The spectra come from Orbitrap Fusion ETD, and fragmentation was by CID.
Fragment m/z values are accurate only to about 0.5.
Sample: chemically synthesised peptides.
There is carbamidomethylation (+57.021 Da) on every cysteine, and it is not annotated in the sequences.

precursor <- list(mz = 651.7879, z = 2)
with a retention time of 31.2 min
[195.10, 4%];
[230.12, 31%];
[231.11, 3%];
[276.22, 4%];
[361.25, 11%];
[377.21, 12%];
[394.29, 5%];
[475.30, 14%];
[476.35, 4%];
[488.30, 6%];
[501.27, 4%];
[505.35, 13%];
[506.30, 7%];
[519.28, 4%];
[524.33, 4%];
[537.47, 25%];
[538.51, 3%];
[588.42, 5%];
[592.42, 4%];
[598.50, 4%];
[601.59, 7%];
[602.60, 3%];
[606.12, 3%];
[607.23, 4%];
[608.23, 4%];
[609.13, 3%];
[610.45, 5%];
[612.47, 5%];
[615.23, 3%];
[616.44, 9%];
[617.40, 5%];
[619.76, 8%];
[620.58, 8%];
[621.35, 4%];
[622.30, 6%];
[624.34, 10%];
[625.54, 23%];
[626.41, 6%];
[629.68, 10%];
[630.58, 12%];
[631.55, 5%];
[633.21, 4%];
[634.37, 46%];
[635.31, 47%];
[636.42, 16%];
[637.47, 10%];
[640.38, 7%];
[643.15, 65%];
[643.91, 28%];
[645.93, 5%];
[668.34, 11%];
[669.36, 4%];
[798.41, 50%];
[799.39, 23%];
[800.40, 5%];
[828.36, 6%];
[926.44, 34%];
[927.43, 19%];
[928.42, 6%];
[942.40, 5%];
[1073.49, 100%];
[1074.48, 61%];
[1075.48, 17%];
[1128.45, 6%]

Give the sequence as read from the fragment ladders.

The precursor m/z of 651.7879 at charge 2+ translates to a neutral mass of 1301.561 Da.

The y ions, taken from the C-terminus, build up from water plus a proton (19.018):
y2 361.25: +342.23 = a gap consistent with R + W
y3 475.30: +114.05 = N
y4 635.31: +160.01 = C(+57.02)
y5 798.41: +163.10 = Y
y6 926.44: +128.03 = K/Q
y7 1073.49: +147.05 = F
How far from the last y ion to MH+? 229.08 = a gap consistent with D + N, or K/Q + T

From the N-terminus, the b series, with one proton (1.007) as its origin:
b2 230.12: +229.11 = a gap consistent with D + N, or K/Q + T
b3 377.21: +147.09 = F
b4 505.35: +128.14 = K/Q
b5 668.34: +162.99 = Y
b6 828.36: +160.02 = C(+57.02)
b7 942.40: +114.04 = N
b8 1128.45: +186.05 = W
Whole peptide (MH+, less water) minus the last b ion: 156.11 = R

Putting the steps together: [gap 229.11]F(K/Q)YCNWR. This is not a full sequence.

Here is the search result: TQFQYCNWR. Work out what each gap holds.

The gap of 229.11 is TQ, calculated 229.106.
Total: 1301.561 Da calculated, 1301.561 Da from the precursor.

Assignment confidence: near certain, 99%
Peak labels: y2 (361.25), y3 (475.30), y4 (635.31), y5 (798.41), y6 (926.44), y7 (1073.49), y7^2 (537.47), b2 (230.12), b3 (377.21), b4 (505.35), b5 (668.34), b6 (828.36), b7 (942.40), b8 (1128.45), b4-NH3 (488.30), a5 (640.38), precursor-H2O^2 (643.15), y3 13C (476.35), y4 13C (636.42), b5 13C (669.36), y5 13C (799.39), y6 13C (927.43), y7 13C (1074.48)